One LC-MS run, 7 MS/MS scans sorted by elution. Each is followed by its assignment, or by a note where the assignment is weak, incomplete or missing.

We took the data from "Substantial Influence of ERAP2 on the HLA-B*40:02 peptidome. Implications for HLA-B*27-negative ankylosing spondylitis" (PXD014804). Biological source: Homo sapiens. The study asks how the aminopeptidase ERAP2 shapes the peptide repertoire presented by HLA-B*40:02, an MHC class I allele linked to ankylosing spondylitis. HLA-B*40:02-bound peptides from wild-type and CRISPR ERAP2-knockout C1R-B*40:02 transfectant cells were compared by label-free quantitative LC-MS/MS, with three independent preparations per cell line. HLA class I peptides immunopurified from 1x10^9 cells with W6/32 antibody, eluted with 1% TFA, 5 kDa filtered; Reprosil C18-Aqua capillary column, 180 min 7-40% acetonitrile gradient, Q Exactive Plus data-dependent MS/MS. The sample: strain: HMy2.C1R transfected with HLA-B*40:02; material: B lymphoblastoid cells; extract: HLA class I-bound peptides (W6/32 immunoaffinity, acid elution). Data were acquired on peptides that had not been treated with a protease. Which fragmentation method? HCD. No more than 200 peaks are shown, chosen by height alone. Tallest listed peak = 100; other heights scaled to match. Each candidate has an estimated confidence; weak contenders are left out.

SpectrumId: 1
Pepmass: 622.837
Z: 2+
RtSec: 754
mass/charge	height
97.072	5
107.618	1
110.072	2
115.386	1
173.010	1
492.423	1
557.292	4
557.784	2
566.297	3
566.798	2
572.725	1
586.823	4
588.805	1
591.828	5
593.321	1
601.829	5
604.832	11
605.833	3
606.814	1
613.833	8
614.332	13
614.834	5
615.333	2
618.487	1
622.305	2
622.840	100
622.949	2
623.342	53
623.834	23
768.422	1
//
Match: no peptide assigned

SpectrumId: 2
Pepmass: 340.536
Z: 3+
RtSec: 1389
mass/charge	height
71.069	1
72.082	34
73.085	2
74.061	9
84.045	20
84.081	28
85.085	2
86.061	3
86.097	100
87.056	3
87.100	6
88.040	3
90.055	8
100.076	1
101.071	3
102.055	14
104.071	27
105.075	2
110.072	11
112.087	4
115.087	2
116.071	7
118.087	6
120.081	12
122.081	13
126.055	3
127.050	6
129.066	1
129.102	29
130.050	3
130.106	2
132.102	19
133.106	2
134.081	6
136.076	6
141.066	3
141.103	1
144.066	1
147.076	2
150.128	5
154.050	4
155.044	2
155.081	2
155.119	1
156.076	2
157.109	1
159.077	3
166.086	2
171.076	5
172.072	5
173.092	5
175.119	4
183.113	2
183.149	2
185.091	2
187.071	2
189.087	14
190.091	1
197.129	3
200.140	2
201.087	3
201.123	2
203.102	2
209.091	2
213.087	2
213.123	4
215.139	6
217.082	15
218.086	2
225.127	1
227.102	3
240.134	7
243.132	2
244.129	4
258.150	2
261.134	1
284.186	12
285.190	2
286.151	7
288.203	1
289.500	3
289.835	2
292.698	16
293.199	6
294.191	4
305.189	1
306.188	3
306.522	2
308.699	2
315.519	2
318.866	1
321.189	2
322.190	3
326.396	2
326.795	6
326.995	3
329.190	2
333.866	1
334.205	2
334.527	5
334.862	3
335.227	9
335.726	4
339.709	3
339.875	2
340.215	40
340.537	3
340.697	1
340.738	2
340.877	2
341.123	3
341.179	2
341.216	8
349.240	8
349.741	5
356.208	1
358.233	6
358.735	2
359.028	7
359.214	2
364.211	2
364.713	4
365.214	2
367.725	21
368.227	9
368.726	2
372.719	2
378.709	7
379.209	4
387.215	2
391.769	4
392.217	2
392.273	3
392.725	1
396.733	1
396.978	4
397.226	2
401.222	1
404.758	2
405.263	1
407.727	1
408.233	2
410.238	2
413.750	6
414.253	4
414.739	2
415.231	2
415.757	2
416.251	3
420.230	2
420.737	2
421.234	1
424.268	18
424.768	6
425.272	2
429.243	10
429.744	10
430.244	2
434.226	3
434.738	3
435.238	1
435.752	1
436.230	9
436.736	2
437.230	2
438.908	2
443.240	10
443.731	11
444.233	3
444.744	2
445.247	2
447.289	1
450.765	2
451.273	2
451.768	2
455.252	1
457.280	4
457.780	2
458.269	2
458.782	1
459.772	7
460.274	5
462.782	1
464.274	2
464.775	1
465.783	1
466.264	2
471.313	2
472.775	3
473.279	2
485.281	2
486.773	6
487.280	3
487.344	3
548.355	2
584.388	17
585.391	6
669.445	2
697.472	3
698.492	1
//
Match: no peptide assigned

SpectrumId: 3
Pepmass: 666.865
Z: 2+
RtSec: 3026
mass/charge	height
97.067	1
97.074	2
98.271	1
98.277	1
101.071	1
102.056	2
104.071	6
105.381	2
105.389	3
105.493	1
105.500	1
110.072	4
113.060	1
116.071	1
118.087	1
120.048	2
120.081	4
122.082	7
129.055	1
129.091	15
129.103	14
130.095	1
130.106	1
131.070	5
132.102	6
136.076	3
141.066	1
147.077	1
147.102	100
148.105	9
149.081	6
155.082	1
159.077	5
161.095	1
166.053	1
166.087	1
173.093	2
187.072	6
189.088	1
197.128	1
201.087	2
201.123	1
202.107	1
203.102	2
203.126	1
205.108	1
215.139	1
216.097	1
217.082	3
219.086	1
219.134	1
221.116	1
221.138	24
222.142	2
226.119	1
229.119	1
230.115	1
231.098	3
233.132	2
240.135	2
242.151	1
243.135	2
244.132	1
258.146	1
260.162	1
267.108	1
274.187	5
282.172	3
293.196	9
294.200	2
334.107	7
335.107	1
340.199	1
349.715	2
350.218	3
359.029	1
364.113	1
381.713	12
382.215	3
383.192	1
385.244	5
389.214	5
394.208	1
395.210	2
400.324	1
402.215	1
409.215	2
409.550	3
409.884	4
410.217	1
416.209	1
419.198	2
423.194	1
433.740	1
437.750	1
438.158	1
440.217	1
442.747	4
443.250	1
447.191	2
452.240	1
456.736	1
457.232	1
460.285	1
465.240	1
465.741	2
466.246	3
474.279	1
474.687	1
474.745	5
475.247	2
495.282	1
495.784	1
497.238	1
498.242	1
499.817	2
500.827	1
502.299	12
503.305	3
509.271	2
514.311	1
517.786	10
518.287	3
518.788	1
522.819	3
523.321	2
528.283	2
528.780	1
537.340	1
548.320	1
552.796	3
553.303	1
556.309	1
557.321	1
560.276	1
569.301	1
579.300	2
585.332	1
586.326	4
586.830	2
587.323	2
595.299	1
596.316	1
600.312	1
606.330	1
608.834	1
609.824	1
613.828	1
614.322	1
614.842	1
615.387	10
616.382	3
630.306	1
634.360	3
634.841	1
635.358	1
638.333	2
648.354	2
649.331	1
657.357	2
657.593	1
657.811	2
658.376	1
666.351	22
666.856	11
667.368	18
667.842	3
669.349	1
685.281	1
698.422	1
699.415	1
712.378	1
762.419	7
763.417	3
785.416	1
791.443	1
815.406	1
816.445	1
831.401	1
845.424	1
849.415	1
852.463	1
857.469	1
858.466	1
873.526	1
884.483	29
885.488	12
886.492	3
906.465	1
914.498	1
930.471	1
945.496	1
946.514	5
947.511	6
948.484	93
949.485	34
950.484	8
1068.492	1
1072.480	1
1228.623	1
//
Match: unknown

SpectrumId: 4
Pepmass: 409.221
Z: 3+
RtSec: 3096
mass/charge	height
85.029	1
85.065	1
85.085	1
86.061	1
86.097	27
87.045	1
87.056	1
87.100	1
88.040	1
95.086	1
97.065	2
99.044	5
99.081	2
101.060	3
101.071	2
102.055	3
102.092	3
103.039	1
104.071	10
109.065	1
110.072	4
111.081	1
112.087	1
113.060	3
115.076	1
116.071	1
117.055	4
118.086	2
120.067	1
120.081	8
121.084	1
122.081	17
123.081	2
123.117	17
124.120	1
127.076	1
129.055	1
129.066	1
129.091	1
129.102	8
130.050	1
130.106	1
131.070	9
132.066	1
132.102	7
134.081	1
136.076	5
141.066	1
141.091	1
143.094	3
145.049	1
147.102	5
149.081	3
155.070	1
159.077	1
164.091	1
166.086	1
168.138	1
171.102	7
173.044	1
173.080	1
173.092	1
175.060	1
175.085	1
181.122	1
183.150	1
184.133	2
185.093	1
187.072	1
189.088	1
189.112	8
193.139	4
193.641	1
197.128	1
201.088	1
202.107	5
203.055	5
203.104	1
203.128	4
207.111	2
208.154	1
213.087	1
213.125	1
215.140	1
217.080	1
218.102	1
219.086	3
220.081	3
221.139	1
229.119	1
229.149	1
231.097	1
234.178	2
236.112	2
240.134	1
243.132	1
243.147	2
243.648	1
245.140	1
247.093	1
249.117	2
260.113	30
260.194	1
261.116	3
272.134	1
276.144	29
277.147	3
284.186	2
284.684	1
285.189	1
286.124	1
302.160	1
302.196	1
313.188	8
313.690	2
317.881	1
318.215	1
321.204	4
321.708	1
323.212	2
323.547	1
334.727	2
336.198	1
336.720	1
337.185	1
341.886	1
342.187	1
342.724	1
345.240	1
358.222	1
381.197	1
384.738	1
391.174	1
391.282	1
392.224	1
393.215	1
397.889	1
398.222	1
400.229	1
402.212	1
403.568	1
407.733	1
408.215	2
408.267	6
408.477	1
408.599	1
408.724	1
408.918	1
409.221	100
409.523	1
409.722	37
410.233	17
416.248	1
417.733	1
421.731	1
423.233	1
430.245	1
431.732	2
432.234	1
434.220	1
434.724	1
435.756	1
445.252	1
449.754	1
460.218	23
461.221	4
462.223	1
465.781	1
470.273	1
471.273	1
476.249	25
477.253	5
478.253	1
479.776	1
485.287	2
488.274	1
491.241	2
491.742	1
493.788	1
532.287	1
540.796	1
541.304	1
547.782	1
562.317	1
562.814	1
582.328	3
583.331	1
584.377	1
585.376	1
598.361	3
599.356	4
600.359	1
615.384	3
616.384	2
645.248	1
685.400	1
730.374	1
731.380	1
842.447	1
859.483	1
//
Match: not identified

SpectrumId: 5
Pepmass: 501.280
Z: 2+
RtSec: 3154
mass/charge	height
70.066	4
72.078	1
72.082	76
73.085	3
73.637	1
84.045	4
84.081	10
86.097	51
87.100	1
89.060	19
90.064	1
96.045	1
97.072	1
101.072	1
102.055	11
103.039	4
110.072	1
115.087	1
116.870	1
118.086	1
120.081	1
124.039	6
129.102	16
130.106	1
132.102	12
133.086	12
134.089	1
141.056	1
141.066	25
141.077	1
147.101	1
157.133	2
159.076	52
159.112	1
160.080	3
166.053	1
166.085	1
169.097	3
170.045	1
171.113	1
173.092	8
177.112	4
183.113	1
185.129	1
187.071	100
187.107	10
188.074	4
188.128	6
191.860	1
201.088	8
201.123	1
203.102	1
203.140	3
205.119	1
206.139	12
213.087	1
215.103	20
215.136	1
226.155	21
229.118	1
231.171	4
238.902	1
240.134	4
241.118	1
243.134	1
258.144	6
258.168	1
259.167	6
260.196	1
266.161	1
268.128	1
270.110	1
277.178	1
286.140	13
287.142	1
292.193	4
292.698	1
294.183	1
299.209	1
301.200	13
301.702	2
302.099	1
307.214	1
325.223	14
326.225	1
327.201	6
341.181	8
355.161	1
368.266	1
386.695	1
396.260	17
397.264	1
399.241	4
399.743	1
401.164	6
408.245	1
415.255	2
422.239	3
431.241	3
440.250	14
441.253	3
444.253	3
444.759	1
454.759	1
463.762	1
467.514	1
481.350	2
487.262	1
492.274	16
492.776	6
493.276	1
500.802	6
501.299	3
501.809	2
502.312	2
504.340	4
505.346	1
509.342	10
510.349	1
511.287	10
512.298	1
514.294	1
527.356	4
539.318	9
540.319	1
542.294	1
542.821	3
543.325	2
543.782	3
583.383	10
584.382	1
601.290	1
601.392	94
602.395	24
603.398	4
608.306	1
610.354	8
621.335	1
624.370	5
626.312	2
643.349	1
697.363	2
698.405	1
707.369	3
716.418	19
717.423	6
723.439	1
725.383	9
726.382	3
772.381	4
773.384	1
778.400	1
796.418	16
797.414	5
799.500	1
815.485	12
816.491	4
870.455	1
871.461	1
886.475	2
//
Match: unidentified

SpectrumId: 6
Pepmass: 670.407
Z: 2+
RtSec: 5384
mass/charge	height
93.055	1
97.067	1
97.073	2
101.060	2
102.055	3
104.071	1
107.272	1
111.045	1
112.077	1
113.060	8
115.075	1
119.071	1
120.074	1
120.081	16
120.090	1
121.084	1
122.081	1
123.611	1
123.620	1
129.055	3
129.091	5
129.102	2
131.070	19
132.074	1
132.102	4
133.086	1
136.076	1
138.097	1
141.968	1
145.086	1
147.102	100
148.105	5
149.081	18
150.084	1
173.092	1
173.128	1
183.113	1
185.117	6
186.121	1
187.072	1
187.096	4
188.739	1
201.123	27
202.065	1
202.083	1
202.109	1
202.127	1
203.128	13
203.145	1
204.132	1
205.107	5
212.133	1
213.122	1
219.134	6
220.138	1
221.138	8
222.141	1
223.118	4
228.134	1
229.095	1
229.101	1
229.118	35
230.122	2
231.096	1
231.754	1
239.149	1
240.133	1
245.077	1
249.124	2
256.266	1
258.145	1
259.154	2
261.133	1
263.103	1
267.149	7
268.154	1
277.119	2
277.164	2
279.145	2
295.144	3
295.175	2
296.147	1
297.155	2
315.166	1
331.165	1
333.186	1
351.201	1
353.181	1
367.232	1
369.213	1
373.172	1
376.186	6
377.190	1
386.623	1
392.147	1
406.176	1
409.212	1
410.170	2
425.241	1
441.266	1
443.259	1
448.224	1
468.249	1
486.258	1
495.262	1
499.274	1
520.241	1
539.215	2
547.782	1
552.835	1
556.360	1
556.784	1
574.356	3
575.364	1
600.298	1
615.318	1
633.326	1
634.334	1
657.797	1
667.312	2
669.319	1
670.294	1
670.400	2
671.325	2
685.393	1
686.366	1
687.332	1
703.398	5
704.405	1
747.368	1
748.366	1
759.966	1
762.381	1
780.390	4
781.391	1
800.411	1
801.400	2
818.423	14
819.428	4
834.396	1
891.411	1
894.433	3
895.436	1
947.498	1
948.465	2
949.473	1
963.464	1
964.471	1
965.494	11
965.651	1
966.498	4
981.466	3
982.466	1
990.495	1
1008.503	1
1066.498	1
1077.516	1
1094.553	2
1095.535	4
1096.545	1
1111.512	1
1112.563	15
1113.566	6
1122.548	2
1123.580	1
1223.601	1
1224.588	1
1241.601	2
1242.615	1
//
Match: not identified
Seems to contain ions of: VEFFDEKLNSL/2 at m/z 670.84, with y1 132.102, y2 219.134, b2 229.118, b3 376.186, y5 574.356, y6 703.398, y7 818.423, y8 965.494, b8 1008.503, y9 1112.563, b9 1122.548, y10 1241.601

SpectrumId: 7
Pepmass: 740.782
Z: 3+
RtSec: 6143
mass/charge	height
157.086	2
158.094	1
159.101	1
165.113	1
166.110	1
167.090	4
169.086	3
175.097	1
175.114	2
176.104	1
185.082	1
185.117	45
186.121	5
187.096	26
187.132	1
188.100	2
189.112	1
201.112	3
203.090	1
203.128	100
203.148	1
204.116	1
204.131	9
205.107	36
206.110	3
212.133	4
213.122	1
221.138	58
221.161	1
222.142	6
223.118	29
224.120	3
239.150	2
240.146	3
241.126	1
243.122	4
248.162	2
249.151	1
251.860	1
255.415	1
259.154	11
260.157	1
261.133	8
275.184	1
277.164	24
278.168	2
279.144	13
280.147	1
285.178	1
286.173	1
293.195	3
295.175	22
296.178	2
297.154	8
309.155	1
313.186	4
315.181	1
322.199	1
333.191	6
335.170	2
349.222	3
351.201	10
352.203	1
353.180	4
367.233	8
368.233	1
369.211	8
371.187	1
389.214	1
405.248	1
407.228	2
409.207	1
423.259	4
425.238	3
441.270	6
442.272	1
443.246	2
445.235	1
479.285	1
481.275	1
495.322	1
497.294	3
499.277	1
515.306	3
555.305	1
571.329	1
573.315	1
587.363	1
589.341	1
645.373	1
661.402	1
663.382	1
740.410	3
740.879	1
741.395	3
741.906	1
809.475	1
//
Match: not identified